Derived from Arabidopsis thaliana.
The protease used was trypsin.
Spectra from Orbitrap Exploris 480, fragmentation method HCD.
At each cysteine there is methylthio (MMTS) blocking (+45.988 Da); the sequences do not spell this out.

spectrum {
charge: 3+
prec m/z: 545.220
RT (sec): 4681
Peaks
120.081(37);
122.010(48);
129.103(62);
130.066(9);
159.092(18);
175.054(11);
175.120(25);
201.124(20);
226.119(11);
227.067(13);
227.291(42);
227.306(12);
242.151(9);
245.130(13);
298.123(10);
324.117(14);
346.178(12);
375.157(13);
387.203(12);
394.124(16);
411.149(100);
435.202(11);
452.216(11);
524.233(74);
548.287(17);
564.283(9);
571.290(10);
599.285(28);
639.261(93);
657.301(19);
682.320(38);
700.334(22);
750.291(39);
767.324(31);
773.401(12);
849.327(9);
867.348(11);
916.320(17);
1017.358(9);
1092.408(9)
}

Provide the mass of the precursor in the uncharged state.
1632.638 Da, obtained as 3 × (m/z − 1.00728).

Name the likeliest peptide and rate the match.
EDKPFTCQDISCR (confidence 99%)

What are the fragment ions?
* 175.12 = y1
* 324.12 = y2
* 411.15 = y3
* 524.23 = y4
* 639.26 = y5
* 767.32 = y6
* 916.32 = y7
* 1017.36 = y8
* 867.35 = b7
* 394.12 = y3-NH3
* 750.29 = y6-NH3
* 375.16 = y6-H2O++
* 227.07 = b2-H2O
* 452.22 = b4-H2O
* 599.29 = b5-H2O
* 700.33 = b6-H2O
* 849.33 = b7-H2O
* 1092.41 = b9-H2O
* 201.12 = internal IS
* 245.13 = internal PF
* 346.18 = internal PFT
* 120.08 = imm F

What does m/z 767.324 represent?
m/z 767.324: y6, the last 6 residues (QDISCR), charge 1+.

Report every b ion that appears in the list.
b7.

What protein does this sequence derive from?
Serine/threonine-protein kinase 12 (BHP, Q93Z30), residues 310 to 322; number of other genes with the same peptide: 1.